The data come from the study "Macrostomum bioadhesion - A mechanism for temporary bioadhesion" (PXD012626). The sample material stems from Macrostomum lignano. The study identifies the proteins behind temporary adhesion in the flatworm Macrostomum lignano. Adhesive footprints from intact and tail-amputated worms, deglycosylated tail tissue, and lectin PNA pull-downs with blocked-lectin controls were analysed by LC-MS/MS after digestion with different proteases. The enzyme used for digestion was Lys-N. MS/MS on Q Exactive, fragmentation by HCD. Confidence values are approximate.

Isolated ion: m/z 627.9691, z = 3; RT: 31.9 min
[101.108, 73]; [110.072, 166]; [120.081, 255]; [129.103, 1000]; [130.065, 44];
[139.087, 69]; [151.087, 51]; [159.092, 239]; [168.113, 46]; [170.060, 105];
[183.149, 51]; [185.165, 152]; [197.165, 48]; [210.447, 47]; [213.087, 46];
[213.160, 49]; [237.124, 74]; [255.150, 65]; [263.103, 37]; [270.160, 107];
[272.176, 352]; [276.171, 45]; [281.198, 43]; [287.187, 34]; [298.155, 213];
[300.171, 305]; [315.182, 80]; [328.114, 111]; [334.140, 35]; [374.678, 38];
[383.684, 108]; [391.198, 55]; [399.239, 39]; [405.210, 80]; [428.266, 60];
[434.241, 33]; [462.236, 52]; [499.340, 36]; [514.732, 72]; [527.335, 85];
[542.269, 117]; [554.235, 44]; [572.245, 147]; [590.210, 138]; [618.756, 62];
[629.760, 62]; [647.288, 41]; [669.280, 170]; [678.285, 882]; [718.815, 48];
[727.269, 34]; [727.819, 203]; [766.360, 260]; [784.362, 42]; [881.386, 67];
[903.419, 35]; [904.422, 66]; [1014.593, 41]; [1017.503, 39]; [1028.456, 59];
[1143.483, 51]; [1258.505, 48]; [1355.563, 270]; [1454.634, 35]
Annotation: {"405.21": "y3", "542.27": "y4", "766.36": "y6", "383.68": "y6^2", "881.39": "y7", "1028.46": "y8", "514.73": "y8^2", "1143.48": "y9", "572.25": "y9^2", "1258.51": "y10", "629.76": "y10^2", "1355.56": "y11", "678.29": "y11^2", "1454.63": "y12", "727.82": "y12^2", "784.36": "y13^2", "315.18": "b2", "428.27": "b3", "527.34": "b4", "374.68": "y6-H2O^2", "669.28": "y11-H2O^2", "718.82": "y12-H2O^2", "298.16": "b2-NH3", "101.11": "a1", "287.19": "a2", "499.34": "a4", "185.17": "int IV-CO", "213.09": "int PD", "213.16": "int IV", "263.10": "int DF", "272.18": "int WI-CO", "300.17": "int WI", "328.11": "int PDD", "399.24": "int WIV", "590.21": "int PDDFD", "727.27": "int PDDFDH", "110.07": "imm H", "120.08": "imm F", "159.09": "imm W"}
Call: KWIVPDDFDHSHRET
Certainty: confident
Mods: none; Error: +2.6 ppm; Cleavages seen: 10 of 14; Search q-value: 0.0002; Measured neutral mass: 1880.885 Da; Order not fixed by the main ion series: K1-W2, H10-S11, R13-T15